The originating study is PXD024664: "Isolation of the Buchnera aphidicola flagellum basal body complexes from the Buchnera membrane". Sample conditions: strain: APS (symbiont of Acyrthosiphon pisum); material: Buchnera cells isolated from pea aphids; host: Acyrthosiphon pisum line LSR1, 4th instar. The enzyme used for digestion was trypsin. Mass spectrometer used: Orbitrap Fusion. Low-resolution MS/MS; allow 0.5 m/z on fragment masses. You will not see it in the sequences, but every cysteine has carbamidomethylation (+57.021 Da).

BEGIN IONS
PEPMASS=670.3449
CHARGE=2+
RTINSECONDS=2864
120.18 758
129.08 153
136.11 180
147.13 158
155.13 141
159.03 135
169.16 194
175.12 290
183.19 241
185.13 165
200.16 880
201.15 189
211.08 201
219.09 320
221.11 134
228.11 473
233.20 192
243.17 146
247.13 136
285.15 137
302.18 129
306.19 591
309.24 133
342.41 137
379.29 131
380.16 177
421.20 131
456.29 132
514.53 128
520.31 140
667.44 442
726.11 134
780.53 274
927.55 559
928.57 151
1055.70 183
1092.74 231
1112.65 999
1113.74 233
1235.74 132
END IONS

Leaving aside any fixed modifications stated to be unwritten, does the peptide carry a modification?
Negative.

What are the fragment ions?
175.12: y1
306.19: y2
421.20: y3
520.31: y4
667.44: y5
780.53: y6
927.55: y7
1055.70: y8
1112.65: y9
228.11: b2
285.15: b3
211.08: b2-NH3
200.16: a2
120.18: imm F
928.57: y7 13C
1113.74: y9 13C

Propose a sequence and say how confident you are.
{"NLGQFIFVDMR": 0.99}

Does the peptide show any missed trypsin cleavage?
No site was missed.

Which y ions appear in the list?
y1, y2, y3, y4, y5, y6, y7, y8 and y9.

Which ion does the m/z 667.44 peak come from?
m/z 667.44 represents y5, namely the last 5 residues (FVDMR), charge 1+.

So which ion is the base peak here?
The signal at m/z 1112.65 corresponds to y9, namely the last 9 residues (GQFIFVDMR), charge 1+.